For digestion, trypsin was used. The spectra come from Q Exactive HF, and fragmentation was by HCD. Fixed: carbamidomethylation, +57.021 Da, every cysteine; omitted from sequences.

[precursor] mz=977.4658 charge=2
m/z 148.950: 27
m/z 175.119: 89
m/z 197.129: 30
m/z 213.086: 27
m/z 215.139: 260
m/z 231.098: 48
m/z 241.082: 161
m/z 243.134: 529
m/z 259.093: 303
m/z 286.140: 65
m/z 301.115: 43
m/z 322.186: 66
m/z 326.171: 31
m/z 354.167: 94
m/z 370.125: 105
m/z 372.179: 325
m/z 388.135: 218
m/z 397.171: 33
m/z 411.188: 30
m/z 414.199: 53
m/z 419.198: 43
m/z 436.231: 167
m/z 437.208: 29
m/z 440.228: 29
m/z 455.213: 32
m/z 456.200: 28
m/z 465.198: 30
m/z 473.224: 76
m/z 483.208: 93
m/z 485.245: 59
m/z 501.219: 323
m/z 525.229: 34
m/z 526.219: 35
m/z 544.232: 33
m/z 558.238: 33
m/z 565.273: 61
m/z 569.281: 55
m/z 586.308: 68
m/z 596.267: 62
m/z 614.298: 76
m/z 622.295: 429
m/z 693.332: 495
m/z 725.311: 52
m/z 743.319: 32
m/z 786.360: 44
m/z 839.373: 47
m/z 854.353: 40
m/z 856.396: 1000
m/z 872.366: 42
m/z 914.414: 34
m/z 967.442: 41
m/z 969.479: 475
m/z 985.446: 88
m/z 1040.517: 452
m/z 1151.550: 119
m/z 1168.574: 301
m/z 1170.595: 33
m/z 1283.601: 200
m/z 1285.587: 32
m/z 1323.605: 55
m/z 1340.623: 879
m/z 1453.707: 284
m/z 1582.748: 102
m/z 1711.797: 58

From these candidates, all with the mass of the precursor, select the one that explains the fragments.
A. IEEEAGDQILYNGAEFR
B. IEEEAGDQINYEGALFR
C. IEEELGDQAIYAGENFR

Selected: C, IEEELGDQAIYAGENFR. Totals of matched b and y ions: 14 for A, 13 for B and 22 for C.

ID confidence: 99%
Matched peaks:
y1	175.119
a2	215.139
internal-EE-CO	231.098
internal-EE-H2O	241.082
b2	243.134
internal-EE	259.093
internal-LGD	286.140
internal-GDQ	301.115
y2	322.186
b3-H2O	354.167
internal-EEE-H2O	370.125
b3	372.179
internal-EEE	388.135
internal-LGDQ	414.199
y3	436.231
a4	473.224
b4-H2O	483.208
y8^2+	485.245
b4	501.219
y4	565.273
a5	586.308
b5	614.298
y5	622.295
y6	693.332
y7-NH3	839.373
y7	856.396
b8	914.414
b9-H2O	967.442
y8	969.479
b9	985.446
y9	1040.517
y10-NH3	1151.550
y10	1168.574
y11	1283.601
y12-NH3	1323.605
y12	1340.623
y13	1453.707
y14	1582.748
y15	1711.797